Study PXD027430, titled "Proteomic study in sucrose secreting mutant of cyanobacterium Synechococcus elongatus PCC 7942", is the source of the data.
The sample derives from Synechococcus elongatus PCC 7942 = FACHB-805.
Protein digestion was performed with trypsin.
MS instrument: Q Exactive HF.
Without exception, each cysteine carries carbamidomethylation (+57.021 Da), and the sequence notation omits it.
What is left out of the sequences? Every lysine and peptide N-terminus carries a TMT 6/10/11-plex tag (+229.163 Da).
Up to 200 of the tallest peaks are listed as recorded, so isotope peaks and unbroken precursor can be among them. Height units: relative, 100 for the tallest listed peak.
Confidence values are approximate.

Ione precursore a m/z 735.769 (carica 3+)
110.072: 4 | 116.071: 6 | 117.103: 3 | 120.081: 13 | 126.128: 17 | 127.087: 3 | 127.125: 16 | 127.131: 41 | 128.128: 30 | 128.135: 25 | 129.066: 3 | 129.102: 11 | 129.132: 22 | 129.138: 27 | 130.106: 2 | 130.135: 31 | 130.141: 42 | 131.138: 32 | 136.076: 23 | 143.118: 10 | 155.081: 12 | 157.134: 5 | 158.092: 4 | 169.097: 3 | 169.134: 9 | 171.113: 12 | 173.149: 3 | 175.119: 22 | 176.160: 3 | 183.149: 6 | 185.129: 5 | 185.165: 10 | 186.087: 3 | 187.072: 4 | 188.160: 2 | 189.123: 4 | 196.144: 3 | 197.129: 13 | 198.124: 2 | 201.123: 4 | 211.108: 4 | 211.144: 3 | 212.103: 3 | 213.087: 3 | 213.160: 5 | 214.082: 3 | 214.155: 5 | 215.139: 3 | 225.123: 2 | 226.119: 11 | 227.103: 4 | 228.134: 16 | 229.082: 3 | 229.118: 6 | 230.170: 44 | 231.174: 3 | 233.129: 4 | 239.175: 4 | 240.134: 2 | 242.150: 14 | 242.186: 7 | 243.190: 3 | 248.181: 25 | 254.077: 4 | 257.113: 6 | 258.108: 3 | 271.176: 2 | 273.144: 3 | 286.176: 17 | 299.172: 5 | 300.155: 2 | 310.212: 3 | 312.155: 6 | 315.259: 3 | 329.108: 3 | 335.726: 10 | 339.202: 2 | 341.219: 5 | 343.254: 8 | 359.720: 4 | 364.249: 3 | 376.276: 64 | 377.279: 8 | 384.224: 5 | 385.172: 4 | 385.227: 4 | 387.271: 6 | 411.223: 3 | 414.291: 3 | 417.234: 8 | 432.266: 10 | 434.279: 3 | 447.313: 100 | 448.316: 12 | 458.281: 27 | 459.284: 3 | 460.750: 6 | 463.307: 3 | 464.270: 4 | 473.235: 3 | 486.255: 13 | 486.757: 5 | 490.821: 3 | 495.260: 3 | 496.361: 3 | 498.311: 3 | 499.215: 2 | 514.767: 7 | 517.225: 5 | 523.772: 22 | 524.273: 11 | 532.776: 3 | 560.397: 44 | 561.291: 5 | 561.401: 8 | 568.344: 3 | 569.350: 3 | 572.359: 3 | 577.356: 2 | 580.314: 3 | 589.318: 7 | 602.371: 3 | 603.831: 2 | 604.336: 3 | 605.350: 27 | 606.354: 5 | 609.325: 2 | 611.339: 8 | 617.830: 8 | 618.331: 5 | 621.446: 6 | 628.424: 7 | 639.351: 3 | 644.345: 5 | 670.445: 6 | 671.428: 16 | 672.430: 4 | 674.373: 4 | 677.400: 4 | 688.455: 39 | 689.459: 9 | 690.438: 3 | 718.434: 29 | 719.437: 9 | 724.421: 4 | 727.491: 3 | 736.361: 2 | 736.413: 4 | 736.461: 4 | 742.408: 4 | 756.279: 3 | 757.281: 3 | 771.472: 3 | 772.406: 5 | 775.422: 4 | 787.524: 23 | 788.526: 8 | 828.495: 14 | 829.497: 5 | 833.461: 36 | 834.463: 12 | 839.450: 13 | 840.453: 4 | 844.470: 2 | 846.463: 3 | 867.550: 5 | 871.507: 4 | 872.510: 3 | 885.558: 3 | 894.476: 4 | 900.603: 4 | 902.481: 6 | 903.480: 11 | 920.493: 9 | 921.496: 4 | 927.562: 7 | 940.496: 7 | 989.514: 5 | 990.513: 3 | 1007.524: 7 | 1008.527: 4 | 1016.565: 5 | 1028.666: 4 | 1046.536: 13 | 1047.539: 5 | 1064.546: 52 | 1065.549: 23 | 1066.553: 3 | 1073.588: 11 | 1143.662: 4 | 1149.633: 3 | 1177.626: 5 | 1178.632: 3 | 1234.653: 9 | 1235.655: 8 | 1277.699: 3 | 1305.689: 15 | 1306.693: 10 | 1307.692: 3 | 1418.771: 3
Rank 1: IDFIDSSGLGALVQLAK
Assignment confidence: secure, 99%
Runners-up: none close
Mods: only the fixed ones
Calculated mass: 2204.2822 Da
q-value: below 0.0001
Protein: Anti-sigma factor antagonist (Synpcc7942_2121, Q31LB8)
Residues: 68-84
Observed mass: 2204.285 Da
What each peak is: [(447.313, "y2"), (376.276, "y1"), (1064.546, "b8"), (230.170, "tag ion"), (560.397, "y3"), (130.141, "reporter ion"), (127.131, "reporter ion"), (688.455, "y4"), (833.461, "b5"), (131.138, "reporter ion"), (130.135, "reporter ion"), (128.128, "reporter ion"), (718.434, "b4"), (458.281, "b2"), (129.138, "reporter ion"), (605.350, "b3"), (128.135, "reporter ion"), (787.524, "y5"), (1065.549, "b8 isotope"), (129.132, "reporter ion"), (126.128, "reporter ion"), (228.134, "internal VQ"), (127.125, "reporter ion"), (671.428, "y4-NH3"), (1305.689, "b11"), (242.150, "internal QL"), (120.081, "imm. F"), (1046.536, "b8-H2O"), (834.463, "b5 isotope"), (448.316, "y2 isotope"), (171.113, "internal GL"), (143.118, "internal GL-CO"), (1306.693, "b11 isotope"), (185.165, "internal LV-CO"), (1234.653, "b10"), (719.437, "b4 isotope"), (689.459, "y4 isotope"), (920.493, "b6"), (1235.655, "b10 isotope"), (788.526, "y5 isotope"), (377.279, "y1 isotope"), (561.401, "y3 isotope"), (343.254, "b1"), (1007.524, "b7"), (229.118, "internal ID"), (670.445, "y4-H2O"), (902.481, "b6-H2O"), (341.219, "internal LVQ"), (185.129, "internal AL"), (989.514, "b7-H2O"), (214.155, "internal QL-CO"), (213.160, "internal LV"), (299.172, "internal GLGA"), (606.354, "b3 isotope"), (157.134, "internal AL-CO"), (1177.626, "b9"), (1047.539, "b8-H2O isotope"), (900.603, "y6"), (201.123, "internal ID-CO"), (672.430, "y4-NH3 isotope"), (1008.527, "b7 isotope"), (1028.666, "y8"), (921.496, "b6 isotope"), (1178.632, "b9 isotope"), (1418.771, "b12"), (1149.633, "a9"), (459.284, "b2 isotope"), (1066.553, "b8 2nd isotope"), (990.513, "b7-H2O isotope"), (231.174, "tag ion isotope"), (315.259, "a1"), (1307.692, "b11 2nd isotope"), (129.066, "internal GA"), (690.438, "a4"), (1277.699, "a11"), (577.356, "a3")]